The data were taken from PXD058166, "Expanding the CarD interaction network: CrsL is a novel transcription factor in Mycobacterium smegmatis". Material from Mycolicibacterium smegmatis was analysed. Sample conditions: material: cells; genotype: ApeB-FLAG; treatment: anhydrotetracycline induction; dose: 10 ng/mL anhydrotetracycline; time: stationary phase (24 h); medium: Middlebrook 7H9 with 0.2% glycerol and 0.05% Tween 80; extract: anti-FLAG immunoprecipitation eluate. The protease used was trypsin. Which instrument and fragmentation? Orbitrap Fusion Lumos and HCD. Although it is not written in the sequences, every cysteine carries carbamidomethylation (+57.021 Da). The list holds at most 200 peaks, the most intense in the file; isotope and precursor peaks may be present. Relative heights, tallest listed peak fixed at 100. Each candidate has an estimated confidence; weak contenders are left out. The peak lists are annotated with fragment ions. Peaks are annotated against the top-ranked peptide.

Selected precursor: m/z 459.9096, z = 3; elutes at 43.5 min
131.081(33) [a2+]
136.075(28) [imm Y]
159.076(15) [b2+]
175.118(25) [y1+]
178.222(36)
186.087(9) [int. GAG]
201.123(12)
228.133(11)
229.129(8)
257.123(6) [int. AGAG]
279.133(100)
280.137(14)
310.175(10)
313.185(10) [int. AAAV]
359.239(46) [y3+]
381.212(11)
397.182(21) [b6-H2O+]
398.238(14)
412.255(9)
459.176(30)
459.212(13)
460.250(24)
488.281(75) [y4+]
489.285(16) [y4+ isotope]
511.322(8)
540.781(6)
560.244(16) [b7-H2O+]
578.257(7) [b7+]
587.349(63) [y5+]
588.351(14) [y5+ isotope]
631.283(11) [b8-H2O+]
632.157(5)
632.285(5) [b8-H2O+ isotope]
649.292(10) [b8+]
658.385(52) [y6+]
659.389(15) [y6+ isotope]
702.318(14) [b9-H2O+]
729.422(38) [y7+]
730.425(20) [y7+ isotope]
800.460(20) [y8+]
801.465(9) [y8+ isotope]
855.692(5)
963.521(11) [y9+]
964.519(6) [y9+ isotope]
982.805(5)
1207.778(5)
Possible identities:
1. SAGAGAYAAAVEALR, 0.99
Modified residues: none; Elemental formula: C59H96N18O20; Theoretical neutral mass: 1376.7048 Da; Mass error: +1.6 ppm; Matched intensity: 65%; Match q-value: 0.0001; Protein match: Phospholipid/glycerol acyltransferase (MSMEI_6240, I7GFR2); Residues: 92-106